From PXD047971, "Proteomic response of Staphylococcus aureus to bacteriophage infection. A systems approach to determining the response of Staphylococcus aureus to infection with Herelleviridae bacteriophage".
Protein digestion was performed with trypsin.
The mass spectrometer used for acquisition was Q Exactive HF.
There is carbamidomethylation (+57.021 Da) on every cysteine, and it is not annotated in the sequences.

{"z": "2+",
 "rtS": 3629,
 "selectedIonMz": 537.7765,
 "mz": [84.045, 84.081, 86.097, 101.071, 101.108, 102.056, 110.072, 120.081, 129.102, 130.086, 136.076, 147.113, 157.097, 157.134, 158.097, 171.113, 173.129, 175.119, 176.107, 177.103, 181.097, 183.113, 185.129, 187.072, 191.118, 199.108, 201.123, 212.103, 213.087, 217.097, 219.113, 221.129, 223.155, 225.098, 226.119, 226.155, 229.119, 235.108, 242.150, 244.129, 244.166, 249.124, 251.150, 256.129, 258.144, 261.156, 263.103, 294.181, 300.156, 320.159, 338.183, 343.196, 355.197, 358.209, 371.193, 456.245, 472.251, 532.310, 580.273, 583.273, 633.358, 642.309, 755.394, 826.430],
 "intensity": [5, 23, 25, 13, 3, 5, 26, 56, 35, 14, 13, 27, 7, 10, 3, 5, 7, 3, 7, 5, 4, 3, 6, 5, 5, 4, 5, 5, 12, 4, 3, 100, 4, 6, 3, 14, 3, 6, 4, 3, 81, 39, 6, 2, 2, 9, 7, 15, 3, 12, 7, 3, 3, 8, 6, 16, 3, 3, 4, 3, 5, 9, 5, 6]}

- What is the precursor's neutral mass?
  Computed: 1073.538 Da. Method: (m/z − 1.00728) × 2.

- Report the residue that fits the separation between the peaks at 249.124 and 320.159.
  Delta = 71.035; match: alanine (A) (residue mass 71.037).

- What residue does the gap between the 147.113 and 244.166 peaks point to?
  gap=97.053; residue=proline (P); residue mass=97.053

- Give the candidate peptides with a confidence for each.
  TFAIGEPDPK
Assignment confidence: very strong, 99%
Lower-ranked matches: none close

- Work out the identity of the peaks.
  * 147.113 = y1 +K
* 244.166 = y2 +P
* 456.245 = y4 +PD
* 642.309 = y6 +GE
* 755.394 = y7 +I
* 826.430 = y8 +A
* 249.124 = b2 +TF
* 320.159 = b3 +A
* 129.102 = y1-18
* 130.086 = y1-17
* 226.155 = y2-18
* 472.251 = b5-18
* 221.129 = a2
* 157.134 = AI-28 internal
* 171.113 = IG internal
* 185.129 = AI internal
* 187.072 = GE internal
* 191.118 = FA-28 internal
* 213.087 = PD internal
* 219.113 = FA internal
* 242.150 = AIG internal
* 300.156 = IGE internal
* 371.193 = AIGE internal
* 84.045 = imm E-18
* 84.081 = imm K-17
* 86.097 = imm L/I
* 101.108 = imm K
* 102.056 = imm E
* 120.081 = imm F

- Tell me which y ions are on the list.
  y1, y2, y4, y6, y7 and y8.

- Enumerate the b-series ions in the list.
  b2 and b3.

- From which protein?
  Aminopeptidase P family protein (G0X02_12435, A0A6G4IWY2), residues 226 to 235 (shared; other genes: 16).